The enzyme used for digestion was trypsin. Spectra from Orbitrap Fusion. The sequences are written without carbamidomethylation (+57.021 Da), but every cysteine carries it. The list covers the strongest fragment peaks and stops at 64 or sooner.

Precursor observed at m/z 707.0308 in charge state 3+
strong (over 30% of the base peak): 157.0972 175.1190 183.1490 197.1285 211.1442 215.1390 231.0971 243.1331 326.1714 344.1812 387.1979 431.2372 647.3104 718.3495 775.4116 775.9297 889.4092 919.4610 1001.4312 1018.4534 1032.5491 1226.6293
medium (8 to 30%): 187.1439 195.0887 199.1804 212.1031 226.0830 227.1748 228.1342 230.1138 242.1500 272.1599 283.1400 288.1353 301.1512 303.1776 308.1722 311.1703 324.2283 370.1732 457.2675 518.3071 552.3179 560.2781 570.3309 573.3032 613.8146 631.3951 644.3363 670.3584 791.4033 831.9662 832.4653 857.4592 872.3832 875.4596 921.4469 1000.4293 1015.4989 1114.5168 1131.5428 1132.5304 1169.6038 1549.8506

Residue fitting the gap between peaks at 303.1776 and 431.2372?
gap=128.0596; residue=glutamine (Q); residue mass=128.0586

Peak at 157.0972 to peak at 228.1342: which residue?
The difference is 71.0370, which corresponds to alanine (A), residue mass 71.0371.

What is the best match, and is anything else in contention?
1) GVATQIFSALLENGASEQGAR [99%]

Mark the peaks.
175.1190 y1, 303.1776 y3, 431.2372 y4, 560.2781 y5, 647.3104 y6, 718.3495 y7, 889.4092 y9, 1018.4534 y10, 1131.5428 y11, 157.0972 b2, 228.1342 b3, 570.3309 b6, 875.4596 b9, 872.3832 y9-NH3, 1001.4312 y10-NH3, 1114.5168 y11-NH3, 613.8146 y12-H2O++, 311.1703 b4-H2O, 552.3179 b6-H2O, 857.4592 b9-H2O, 272.1599 internal VAT, 283.1400 internal ATQ-H2O, 301.1512 internal ATQ
Further peaks fit a co-eluting peptide: LTELLPLIGHIQFASVPDR (3+, m/z 707.07): 215.1390 b2, 344.1812 b3, 387.1979 y3, 457.2675 b4, 573.3032 y5, 644.3363 y6, 791.4033 y7, 919.4610 y8, 1032.5491 y9, 1169.6038 y10, 1226.6293 y11, 1549.8506 y14